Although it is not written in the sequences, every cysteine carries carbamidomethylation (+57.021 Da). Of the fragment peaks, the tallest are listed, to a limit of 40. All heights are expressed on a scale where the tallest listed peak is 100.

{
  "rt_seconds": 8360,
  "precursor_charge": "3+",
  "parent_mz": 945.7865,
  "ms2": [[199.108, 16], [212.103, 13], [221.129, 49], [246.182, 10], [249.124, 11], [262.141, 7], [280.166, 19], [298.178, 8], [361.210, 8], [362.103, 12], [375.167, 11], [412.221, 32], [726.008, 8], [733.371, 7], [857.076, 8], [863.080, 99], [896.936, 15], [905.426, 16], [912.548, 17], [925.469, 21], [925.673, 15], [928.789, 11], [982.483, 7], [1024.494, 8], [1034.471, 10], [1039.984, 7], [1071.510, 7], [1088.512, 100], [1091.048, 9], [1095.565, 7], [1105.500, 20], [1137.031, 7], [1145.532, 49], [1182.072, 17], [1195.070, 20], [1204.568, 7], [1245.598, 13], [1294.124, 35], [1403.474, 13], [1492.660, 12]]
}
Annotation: 199.108 [internal-PT], 212.103 [internal-NP], 221.129 [a(2)], 249.124 [b(2)], 262.141 [y(2)], 280.166 [internal-PTV-H2O], 298.178 [internal-PTV], 361.210 [y(3)], 412.221 [internal-PTVN], 733.371 [y(6)], 863.080 [y(24)+++], 905.426 [y(8)], 1034.471 [y(9)], 1039.984 [y(19)++], 1088.512 [y(20)++], 1105.500 [y(10)], 1137.031 [y(21)-NH3++], 1145.532 [y(21)++], 1195.070 [y(22)++], 1204.568 [y(11)], 1245.598 [y(23)++], 1294.124 [y(24)++], 1492.660 [y(13)]
Proposed sequence: TFPTVNPSTGEVICQVAEGN[+0.9840]KEDVDK, strong
Modified residues: deamidation on N20 | Chemical formula: C120H191N31O46S | Precursor error: +3.4 ppm | Matched intensity: 74% | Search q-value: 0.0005 | Source protein: Aldehyde dehydrogenase, mitochondrial (Aldh2, P47738) | Residues: 55-80 | Observed mass: 2834.338 Da | Residues the ladder does not order: T1-F2, S8-I13, C14-Q15, G19-N20, K21-D23, D25-K26

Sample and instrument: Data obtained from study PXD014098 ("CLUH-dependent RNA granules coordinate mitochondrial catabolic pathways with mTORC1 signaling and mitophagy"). Origin (species): Mus musculus. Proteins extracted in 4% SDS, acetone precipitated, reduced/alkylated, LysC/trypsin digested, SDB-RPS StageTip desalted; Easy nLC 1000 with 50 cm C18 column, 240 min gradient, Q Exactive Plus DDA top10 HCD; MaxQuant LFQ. The sample: material: primary hepatocytes; genotype: liver-specific Cluh knockout. The protein sample was treated with trypsin for digestion. Method used for fragmentation: HCD.